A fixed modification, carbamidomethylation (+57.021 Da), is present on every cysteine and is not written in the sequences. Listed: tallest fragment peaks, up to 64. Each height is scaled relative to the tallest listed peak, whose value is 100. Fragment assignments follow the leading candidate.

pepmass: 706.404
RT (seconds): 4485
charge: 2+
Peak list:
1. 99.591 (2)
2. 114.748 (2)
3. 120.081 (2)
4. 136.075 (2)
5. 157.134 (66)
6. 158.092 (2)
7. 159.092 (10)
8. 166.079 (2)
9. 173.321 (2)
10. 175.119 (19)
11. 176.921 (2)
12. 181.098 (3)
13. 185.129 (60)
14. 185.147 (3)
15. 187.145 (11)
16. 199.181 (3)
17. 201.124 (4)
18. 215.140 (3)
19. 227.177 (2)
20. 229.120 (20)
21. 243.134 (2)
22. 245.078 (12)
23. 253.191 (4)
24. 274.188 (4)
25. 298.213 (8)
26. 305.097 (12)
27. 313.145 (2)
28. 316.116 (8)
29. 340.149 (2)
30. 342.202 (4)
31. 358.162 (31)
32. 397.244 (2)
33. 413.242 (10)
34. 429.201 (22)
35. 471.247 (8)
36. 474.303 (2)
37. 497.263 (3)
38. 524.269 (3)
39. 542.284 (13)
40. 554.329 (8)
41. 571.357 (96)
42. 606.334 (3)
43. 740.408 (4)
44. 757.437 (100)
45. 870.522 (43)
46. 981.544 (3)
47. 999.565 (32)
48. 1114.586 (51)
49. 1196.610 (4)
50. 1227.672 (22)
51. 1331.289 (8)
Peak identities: y1 (175.119), y2 (274.188), y4 (474.303), y5 (571.357), y6 (757.437), y7 (870.522), y8 (999.565), y9 (1114.586), y10 (1227.672), b2 (185.129), b3 (298.213), b4 (413.242), b5 (542.284), y1-NH3 (158.092), y5-NH3 (554.329), y6-NH3 (740.408), b5-H2O (524.269), a2 (157.134), int LL-CO (199.181), int TV (201.124), int EI-CO (215.140), int LL (227.177), int LD (229.120), int EI (243.134), int DE (245.078), int LDE-H2O (340.149), int LLD (342.202), int LDE (358.162), int PTVV (397.244), int LLDE (471.247), immonium W (159.092)
Best candidate: ALLDEIWPTVVR
Match confidence: high, 99%
Modifications: none | Elemental formula: C66H106N16O18 | Theoretical neutral mass: 1410.7871 Da | Source protein: Carrier domain-containing protein (SMACR_07671, A0A8S9A141) | Residues: 481-492 | Taxon: Sordaria macrospora | Observed mass: 1410.793 Da

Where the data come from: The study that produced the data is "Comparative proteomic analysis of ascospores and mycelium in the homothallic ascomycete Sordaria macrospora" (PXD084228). Origin (species): Sordaria macrospora. Protein digestion was performed with trypsin. How were the spectra acquired? On Q Exactive HF, using HCD.